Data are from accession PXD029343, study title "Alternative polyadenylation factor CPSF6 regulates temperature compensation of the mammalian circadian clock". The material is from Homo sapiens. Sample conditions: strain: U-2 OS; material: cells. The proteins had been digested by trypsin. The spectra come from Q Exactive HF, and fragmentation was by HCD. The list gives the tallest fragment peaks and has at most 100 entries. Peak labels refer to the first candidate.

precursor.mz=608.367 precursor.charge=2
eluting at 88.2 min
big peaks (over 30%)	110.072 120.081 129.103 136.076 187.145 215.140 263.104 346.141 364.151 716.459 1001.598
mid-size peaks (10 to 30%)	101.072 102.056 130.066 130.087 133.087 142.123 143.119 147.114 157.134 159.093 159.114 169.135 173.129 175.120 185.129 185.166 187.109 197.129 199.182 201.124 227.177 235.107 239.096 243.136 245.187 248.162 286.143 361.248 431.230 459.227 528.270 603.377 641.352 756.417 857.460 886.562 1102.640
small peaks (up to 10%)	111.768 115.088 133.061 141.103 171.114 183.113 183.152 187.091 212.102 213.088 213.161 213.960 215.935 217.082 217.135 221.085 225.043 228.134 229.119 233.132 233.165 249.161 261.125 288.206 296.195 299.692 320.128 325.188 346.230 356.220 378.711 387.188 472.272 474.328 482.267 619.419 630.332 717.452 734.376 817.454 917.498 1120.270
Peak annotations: 147.114 is y1 +K, 248.162 is y2 +T, 361.248 is y3 +I, 474.328 is y4 +I, 603.377 is y5 +E, 716.459 is y6 +L, 886.562 is y8 +GI, 1001.598 is y9 +D, 1102.640 is y10 +T, 215.140 is b2 +LT, 387.188 is b4 +DG, 129.103 is y1-H2O, 130.087 is y1-NH3, 197.129 is b2-H2O, 482.267 is b5-H2O, 187.145 is a2, 286.143 is internal DGI, 356.220 is internal ILE, 102.056 is immonium E
Putative IDs:
1. LTDGILEIITK	99%
Modified residues: none; Formula: C55H98N12O18; Calculated monoisotopic mass: 1214.7122 Da; Explained intensity: 28%; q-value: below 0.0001; Protein: Tetratricopeptide repeat protein 39A (TTC39A, Q5SRH9); Taxon: Homo sapiens; Measured neutral mass: 1214.719 Da; Stretches of unproven order: none